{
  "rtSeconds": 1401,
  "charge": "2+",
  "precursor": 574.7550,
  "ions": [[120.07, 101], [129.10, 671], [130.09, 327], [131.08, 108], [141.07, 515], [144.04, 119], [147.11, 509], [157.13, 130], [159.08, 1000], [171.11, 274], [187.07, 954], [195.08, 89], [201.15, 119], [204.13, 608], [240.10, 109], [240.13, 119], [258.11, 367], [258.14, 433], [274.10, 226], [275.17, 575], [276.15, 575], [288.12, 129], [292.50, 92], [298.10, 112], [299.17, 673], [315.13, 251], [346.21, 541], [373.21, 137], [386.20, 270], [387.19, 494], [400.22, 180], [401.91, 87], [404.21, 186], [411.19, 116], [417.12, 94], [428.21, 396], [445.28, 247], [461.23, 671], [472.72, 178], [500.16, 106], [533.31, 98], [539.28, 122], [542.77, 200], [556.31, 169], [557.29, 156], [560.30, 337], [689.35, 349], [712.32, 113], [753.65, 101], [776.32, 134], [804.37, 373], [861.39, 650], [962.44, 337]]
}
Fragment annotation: 147.11 (y(1)+ +K); 204.13 (y(2)+ +G); 275.17 (y(3)+ +A); 346.21 (y(4)+ +A); 445.28 (y(5)+ +V); 560.30 (y(6)+ +D); 689.35 (y(7)+ +E); 804.37 (y(8)+ +D); 861.39 (y(9)+ +G); 962.44 (y(10)+ +T); 187.07 (b(2)+ +GE); 288.12 (b(3)+ +T); 129.10 (y(1)-H2O+); 130.09 (y(1)-NH3+); 258.14 (y(3)-NH3+); 472.72 (y(10)-H2O++); 159.08 (a(2)+); 171.11 (int VA); 274.10 (int TGD); 299.17 (int VAAG); 417.12 (int GDED)
Hits:
- GETGDEDVAAGK	99%
Mods: none
Elemental formula: C45H73N13O22
Theoretical neutral mass: 1147.4993 Da
Mass error: -3.4 ppm
Share of listed intensity explained: 59%
Bond coverage: 10 of 11

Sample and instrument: Sampled organism(s): Marchantia polymorpha. Enzyme used for proteolysis: trypsin. Tandem mass spectra were obtained on Orbitrap Exploris 480 by means of HCD fragmentation.